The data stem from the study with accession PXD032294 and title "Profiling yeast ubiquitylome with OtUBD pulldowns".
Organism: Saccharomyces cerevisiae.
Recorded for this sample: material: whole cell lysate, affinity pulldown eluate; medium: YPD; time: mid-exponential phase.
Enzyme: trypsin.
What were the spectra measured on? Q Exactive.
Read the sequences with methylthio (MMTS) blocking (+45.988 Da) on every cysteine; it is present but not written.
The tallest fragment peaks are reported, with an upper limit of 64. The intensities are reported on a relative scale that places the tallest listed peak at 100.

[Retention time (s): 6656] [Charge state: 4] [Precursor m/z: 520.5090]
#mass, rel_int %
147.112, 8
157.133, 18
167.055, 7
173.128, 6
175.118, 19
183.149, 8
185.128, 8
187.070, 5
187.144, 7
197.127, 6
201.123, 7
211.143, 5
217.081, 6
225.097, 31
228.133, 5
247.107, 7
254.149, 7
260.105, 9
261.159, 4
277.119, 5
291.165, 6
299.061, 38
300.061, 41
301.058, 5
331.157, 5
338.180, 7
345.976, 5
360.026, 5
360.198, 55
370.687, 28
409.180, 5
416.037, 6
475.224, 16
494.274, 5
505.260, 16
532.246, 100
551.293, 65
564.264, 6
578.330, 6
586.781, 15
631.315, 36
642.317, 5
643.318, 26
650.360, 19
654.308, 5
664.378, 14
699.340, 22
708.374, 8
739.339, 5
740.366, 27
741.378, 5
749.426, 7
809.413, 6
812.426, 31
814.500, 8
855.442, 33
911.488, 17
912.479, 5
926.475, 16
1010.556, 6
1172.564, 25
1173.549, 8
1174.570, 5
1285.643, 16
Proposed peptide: SKDIHIDTFDLYVGDGQR [almost certain]
Modifications: none | Molecular formula: C91H139N25O31 | Calculated monoisotopic mass: 2078.0069 Da | Precursor error: +0.0 ppm | Bond coverage: 9 of 17 | Protein: Protein GCN20 (GCN20, P43535) | Residues the ladder does not order: S1-D3, I4-D7, T8-D10, G16-Q17
Peak annotations:
532.25: y5
360.20: y3
631.32: y6
643.32: b11++
1172.56: b10
175.12: y1
475.22: y4
1285.64: b11
586.78: b10++
809.41: b7
331.16: b3
494.27: int(KDIH)